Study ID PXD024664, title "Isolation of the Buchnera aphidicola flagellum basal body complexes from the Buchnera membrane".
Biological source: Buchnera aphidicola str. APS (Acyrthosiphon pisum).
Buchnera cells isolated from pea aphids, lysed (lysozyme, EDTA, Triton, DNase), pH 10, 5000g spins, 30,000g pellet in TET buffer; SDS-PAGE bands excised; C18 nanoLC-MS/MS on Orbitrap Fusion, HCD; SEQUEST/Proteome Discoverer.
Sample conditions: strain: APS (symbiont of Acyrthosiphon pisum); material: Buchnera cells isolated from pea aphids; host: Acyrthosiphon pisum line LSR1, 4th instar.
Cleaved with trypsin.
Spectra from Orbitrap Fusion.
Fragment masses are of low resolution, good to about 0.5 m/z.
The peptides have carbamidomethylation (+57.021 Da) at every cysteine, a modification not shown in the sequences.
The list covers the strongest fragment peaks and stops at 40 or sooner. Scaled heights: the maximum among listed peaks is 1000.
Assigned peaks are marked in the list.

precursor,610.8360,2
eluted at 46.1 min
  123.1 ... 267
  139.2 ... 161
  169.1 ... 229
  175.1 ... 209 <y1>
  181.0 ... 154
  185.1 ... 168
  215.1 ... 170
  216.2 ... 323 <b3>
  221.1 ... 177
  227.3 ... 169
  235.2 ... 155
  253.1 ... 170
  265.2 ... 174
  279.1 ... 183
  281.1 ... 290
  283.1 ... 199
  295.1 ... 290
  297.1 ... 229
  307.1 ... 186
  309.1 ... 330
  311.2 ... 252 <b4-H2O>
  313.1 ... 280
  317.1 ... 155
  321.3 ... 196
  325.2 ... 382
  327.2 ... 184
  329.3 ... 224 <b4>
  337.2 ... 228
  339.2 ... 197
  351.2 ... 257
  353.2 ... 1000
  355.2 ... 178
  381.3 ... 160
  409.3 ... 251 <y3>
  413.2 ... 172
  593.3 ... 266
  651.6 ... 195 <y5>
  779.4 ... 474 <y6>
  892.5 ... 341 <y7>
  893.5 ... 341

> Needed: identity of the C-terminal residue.
Arginine (R).

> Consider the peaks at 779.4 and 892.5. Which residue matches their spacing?
The spacing of 113.1 matches leucine or isoleucine (L/I), whose residue mass is 113.1.

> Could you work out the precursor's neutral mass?
Applying (m/z − 1.00728) × 2 yields 1219.657 Da.

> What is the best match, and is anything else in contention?
SGALLQELFSR
Est. probability: 99%
Other possibilities: none found

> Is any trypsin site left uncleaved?
No missed cleavages.